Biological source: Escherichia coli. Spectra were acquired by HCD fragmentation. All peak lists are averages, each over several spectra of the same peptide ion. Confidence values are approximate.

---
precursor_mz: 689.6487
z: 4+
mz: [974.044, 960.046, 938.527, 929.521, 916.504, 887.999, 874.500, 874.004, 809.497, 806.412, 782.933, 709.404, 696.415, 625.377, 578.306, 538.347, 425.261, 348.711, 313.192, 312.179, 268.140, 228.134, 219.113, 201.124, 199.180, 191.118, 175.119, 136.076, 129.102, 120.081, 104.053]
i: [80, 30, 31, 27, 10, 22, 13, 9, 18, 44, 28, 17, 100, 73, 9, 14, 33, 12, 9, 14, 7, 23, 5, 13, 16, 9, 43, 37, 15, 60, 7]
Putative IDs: {"Q[-17.0265]RPVNLDLQTIRFPITAIASILHR": "very strong, 99%"}
Modified residues: cyclisation to pyroglutamate on Q1
Calculated monoisotopic mass: 2754.5657 Da
Bonds covered: 14 of 23
Source protein: Succinate dehydrogenase cytochrome b556 subunit (sdhC, P69054)
Location: 8-31
Species: Escherichia coli
Annotated peaks:
| m/z | ion |
|---|---|
| 175.119 | y1 |
| 312.179 | y2 |
| 425.261 | y3 |
| 538.347 | y4 |
| 625.377 | y5 |
| 313.192 | y5²⁺ |
| 696.415 | y6 |
| 348.711 | y6²⁺ |
| 809.497 | y7 |
| 268.140 | b2 |
| 578.306 | b5 |
| 806.412 | b7 |
| 709.404 | b12²⁺ |
| 782.933 | b13²⁺ |
| 887.999 | b15²⁺ |
| 938.527 | b16²⁺ |
| 974.044 | b17²⁺ |
| 929.521 | b16-H2O²⁺ |
| 201.124 | int SI |
| 228.134 | int NL |
| 120.081 | imm F |